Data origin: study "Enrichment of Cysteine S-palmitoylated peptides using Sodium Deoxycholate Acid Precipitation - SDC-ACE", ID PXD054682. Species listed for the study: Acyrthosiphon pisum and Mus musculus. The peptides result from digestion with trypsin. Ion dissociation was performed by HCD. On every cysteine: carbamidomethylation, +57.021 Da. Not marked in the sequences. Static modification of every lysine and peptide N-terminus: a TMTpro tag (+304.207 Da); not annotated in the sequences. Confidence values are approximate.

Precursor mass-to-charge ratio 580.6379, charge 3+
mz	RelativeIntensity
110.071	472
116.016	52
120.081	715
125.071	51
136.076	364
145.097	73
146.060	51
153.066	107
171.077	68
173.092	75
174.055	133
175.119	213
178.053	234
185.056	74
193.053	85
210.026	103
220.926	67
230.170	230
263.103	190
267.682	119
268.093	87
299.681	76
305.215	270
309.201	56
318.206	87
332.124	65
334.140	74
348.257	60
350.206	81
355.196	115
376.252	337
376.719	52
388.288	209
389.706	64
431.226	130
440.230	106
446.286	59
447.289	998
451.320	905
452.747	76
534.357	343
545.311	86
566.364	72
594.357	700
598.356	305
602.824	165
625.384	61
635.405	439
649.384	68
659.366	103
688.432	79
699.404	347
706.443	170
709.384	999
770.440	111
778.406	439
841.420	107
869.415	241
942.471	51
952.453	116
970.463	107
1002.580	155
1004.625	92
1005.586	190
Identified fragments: y1 at 451.320, y2 at 598.356, y2(2+) at 299.681, y3 at 699.404, y3(2+) at 350.206, y4 at 770.440, b1 at 376.252, b2 at 447.289, b3 at 594.357, b4 at 709.384, b5 at 869.415, b6 at 970.463, y2-CH4SO at 534.357, y2-CH4SO(2+) at 267.682, y3-CH4SO at 635.405, y3-CH4SO(2+) at 318.206, y4-CH4SO at 706.443, y4-H2O(2+) at 376.719, b6-H2O at 952.453, a1 at 348.257, a3 at 566.364, a5 at 841.420, a6 at 942.471, int TA-CO at 145.097, int TA at 173.092, int FD at 263.103, int AFD at 334.140, F immonium at 120.081, intact tag at 305.215
Peptide matches:
1. AAFDCTATM(+15.99)K | confident, 99%
PTMs: oxidation on M9
Molecular formula: C62[13C]14H124N14[15N]4O23S2
Intensity explained: 64%
Bond coverage: 9 of 9
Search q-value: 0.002
Measured neutral mass: 1738.892 Da
Stretches of unproven order: none